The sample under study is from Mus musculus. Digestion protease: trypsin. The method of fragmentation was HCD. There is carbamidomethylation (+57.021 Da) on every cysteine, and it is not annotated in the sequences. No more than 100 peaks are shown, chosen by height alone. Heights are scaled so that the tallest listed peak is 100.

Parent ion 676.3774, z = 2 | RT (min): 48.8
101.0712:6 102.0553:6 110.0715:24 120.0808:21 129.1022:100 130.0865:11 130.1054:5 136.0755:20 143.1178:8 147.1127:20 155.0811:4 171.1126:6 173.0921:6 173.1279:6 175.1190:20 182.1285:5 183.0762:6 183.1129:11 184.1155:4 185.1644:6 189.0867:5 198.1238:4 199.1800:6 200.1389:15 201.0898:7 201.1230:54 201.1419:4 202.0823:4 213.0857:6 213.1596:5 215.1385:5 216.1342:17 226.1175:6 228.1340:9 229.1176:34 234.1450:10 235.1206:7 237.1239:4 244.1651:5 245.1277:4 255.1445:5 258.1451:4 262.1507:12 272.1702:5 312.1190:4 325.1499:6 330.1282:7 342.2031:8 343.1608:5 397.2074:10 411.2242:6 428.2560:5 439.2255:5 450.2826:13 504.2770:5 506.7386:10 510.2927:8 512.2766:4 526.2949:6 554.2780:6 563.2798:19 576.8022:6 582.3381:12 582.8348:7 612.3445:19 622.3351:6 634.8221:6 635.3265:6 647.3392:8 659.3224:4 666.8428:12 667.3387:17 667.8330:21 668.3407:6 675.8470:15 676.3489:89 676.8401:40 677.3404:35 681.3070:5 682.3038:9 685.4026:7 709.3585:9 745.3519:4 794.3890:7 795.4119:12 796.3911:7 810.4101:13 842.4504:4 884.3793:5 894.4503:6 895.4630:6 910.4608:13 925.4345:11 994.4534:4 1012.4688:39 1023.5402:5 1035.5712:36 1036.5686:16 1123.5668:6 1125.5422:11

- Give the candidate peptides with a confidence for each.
  #1 TSKPDLSIIYSK (confidence 99%)

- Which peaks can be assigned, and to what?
  147.1127 is y1, 234.1450 is y2, 397.2074 is y3, 510.2927 is y4, 1035.5712 is y9, 582.3381 is y10^2+, 189.0867 is b2, 842.4504 is b8, 129.1022 is y1-18, 130.0865 is y1-17, 216.1342 is y2-18, 136.0755 is imm(Y), 130.1054 is y1-18 isotope, 582.8348 is y10^2+ isotope, 1036.5686 is y9 isotope

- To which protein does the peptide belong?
  NACHT, LRR and PYD domains-containing protein 6 (Nlrp6, Q91WS2), residues 858 to 869.

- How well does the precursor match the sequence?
  The m/z calculates to 676.3770, so the error is +0.6 ppm.